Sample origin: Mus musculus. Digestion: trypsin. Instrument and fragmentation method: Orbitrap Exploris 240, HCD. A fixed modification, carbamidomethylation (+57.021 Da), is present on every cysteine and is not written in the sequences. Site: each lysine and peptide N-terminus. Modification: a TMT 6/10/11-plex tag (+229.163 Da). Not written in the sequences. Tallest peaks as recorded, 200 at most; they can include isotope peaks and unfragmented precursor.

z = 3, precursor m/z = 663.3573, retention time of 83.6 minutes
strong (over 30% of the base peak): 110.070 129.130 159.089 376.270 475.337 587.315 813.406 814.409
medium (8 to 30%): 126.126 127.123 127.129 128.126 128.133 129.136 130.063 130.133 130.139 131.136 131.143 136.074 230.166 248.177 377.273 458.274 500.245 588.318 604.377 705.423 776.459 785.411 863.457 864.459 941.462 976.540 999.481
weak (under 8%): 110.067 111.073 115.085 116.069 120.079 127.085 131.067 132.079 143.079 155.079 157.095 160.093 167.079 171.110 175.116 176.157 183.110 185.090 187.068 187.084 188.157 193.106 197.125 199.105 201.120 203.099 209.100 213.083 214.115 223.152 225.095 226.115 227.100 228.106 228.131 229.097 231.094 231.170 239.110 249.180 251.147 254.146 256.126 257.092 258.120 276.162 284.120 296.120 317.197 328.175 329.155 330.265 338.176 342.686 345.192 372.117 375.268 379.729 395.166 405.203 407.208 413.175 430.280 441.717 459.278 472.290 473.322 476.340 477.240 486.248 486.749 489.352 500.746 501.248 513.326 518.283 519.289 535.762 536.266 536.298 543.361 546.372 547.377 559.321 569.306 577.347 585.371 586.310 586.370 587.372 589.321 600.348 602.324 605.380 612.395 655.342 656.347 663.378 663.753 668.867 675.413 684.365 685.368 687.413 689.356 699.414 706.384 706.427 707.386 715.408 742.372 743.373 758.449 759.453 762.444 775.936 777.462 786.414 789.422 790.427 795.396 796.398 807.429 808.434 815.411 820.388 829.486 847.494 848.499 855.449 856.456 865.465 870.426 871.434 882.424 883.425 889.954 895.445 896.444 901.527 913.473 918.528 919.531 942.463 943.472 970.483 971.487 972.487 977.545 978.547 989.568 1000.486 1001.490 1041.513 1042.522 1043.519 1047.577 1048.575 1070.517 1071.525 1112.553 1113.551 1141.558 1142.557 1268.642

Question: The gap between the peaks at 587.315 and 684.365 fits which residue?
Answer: Subtraction gives 97.050, which matches the residue mass of proline (P) (97.053).

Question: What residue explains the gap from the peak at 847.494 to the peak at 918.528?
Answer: Observed difference: 71.034. Matching residue: alanine (A). Residue mass: 71.037.

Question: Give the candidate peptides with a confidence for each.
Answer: N[Deamidated]LEPEWAAAATEVK (high)

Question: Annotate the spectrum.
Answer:
376.270  y1 +K
475.337  y2 +V
604.377  y3 +E
705.423  y4 +T
776.459  y5 +A
847.494  y6 +A
918.528  y7 +A
989.568  y8 +A
345.192  b1 +N[Deamidated]
458.274  b2 +L
587.315  b3 +E
684.365  b4 +P
813.406  b5 +E
999.481  b6 +W
1070.517  b7 +A
1141.558  b8 +A
586.370  y3-H2O
687.413  y4-H2O
758.449  y5-H2O
379.729  y5-H2O(2+)
829.486  y6-H2O
569.306  b3-H2O
795.396  b5-H2O
317.197  a1
430.280  a2
559.321  a3
785.411  a5
971.487  a6
1042.522  a7
115.085  int. AA-CO
143.079  int. AA
199.105  int. EP-CO
203.099  int. TE-CO
213.083  int. TE-H2O
214.115  int. AAA
227.100  int. EP
231.094  int. TE
258.120  int. WA
329.155  int. WAA
395.166  int. PEW-H2O
413.175  int. PEW
159.089  Imm-W
230.166  cleaved tag
126.126  reporter
127.123  reporter
127.129  reporter
128.126  reporter
128.133  reporter
129.130  reporter
129.136  reporter
130.133  reporter
130.139  reporter
131.136  reporter
131.143  reporter
160.093  Imm-W M+1
231.170  cleaved tag M+1
377.273  y1 M+1
459.278  b2 M+1
476.340  y2 M+1
587.372  y3-H2O M+1
588.318  b3 M+1
589.321  b3 M+2
605.380  y3 M+1
685.368  b4 M+1
706.427  y4 M+1
759.453  y5-H2O M+1
777.462  y5 M+1
786.414  a5 M+1
796.398  b5-H2O M+1
814.409  b5 M+1
815.411  b5 M+2
848.499  y6 M+1
919.531  y7 M+1
972.487  a6 M+1
1000.486  b6 M+1
1001.490  b6 M+2
1043.519  a7 M+1
1071.525  b7 M+1
1142.557  b8 M+1

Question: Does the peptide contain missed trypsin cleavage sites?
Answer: None were missed.

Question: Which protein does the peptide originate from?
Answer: Protein disulfide-isomerase A6 (Pdia6, Q922R8), residues 195 to 208.

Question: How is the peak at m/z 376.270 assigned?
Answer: Assignment for m/z 376.270: y1, i.e. the last residue (K), charge 1+.